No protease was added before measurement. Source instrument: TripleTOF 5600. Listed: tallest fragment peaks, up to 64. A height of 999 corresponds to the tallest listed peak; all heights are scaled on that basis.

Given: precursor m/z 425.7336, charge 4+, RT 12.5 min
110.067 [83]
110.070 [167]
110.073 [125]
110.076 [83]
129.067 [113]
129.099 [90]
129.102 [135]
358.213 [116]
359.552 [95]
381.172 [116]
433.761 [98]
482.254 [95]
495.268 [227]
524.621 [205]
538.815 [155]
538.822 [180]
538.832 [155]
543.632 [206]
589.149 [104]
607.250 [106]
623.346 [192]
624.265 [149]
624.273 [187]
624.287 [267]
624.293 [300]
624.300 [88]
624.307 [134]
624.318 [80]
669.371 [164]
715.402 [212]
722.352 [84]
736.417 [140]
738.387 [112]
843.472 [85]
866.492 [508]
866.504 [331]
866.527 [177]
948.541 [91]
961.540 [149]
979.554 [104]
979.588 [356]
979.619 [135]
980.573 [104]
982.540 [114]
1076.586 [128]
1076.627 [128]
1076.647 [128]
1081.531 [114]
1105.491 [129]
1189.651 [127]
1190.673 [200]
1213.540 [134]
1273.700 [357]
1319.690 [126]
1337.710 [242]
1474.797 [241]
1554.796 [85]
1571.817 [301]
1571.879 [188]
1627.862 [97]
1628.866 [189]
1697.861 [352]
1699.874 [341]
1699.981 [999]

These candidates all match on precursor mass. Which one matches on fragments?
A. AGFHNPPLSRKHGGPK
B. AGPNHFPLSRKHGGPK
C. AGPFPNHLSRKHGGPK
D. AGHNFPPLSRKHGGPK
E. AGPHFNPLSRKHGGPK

E fits best. Matched b and y ions stand at 15 for A, 16 for B, 12 for C, 15 for D and 19 for E.

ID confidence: very strong, 99%
Labelled peaks:
| m/z | ion |
|---|---|
| 358.213 | y4 |
| 495.268 | y5 |
| 623.346 | y6 |
| 866.492 | y8 |
| 433.761 | y8²⁺ |
| 979.588 | y9 |
| 1076.627 | y10 |
| 538.822 | y10²⁺ |
| 359.552 | y10³⁺ |
| 1190.673 | y11 |
| 1337.710 | y12 |
| 669.371 | y12²⁺ |
| 1474.797 | y13 |
| 1571.879 | y14 |
| 524.621 | y14³⁺ |
| 1628.866 | y15 |
| 543.632 | y15³⁺ |
| 129.067 | b2 |
| 624.287 | b6 |
| 129.102 | y1-H2O |
| 961.540 | y9-H2O |
| 1554.796 | y14-NH3 |
| 607.250 | b6-NH3 |
| 110.070 | H immonium |